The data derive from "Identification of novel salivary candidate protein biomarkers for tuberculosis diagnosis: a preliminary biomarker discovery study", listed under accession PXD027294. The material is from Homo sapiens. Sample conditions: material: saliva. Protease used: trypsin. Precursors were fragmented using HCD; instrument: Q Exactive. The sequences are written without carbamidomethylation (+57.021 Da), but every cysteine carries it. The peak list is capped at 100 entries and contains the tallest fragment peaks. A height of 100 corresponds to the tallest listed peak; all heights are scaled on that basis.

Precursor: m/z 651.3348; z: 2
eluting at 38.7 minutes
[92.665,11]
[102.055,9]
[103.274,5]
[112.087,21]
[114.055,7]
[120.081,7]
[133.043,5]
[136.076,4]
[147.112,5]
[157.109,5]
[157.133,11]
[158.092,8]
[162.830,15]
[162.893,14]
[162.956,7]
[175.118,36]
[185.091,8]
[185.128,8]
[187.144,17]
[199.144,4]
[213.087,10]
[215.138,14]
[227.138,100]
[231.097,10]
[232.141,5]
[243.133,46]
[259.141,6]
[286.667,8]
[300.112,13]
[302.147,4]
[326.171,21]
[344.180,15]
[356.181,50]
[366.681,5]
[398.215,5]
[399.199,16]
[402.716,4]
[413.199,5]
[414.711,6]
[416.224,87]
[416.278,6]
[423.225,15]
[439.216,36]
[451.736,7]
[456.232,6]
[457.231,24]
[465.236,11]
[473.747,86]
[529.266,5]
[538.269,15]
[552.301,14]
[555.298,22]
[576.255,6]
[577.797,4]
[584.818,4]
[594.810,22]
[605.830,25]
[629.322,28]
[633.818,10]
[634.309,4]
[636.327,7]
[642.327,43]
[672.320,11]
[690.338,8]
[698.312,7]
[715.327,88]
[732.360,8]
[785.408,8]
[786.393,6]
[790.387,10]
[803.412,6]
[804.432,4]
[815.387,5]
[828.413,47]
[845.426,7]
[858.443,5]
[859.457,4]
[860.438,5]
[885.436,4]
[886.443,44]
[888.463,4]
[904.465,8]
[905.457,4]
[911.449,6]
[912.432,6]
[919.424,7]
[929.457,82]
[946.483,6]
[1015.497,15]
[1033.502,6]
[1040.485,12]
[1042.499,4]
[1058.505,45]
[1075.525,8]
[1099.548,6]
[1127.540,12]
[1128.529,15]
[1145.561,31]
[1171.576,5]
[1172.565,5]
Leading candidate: (ac)-ALETICRPSGR (0.99)
Elemental formula: C53H92N18O18S; Error: -0.6 ppm; Backbone bonds with an ion: 9 of 10; From protein: Isoform 2 of Interleukin-1 receptor antagonist protein (IL1RN, P18510-2); Position in protein: 2-12; Observed mass: 1300.655 Da; Order not shown by the fragments: P8-S9
Ions assigned:
  102.055 Imm-E
  112.087 Imm-R-NH3
  114.055 b1
  133.043 Imm-C(cam)
  157.109 y1-H2O
  158.092 y1-NH3
  175.118 y1
  185.091 int PS
  187.144 int TI-CO
  199.144 a2
  213.087 int ET-H2O
  215.138 int TI
  227.138 b2
  231.097 int ET
  232.141 y2
  243.133 int LE
  286.667 y5²⁺
  302.147 y3-NH3
  326.171 int LET-H2O
  344.180 int LET
  356.181 b3
  366.681 y6²⁺
  398.215 y4-H2O
  399.199 y4-NH3
  414.711 y7-NH3²⁺
  416.224 y4
  423.225 y7²⁺
  439.216 b4-H2O
  457.231 b4
  465.236 y8-NH3²⁺
  473.747 y8²⁺
  529.266 y9-H2O²⁺
  538.269 y9²⁺
  552.301 b5-H2O
  555.298 y5-NH3
  594.810 y10²⁺
  642.327 parent-H2O²⁺
  715.327 y6-NH3
  732.360 y6
  828.413 y7-NH3
  845.426 y7
  858.443 a7
  886.443 b7
  929.457 y8-NH3
  946.483 y8
  1058.505 y9-NH3
  1075.525 y9
  1099.548 a10
  1127.540 b10
  1171.576 y10-NH3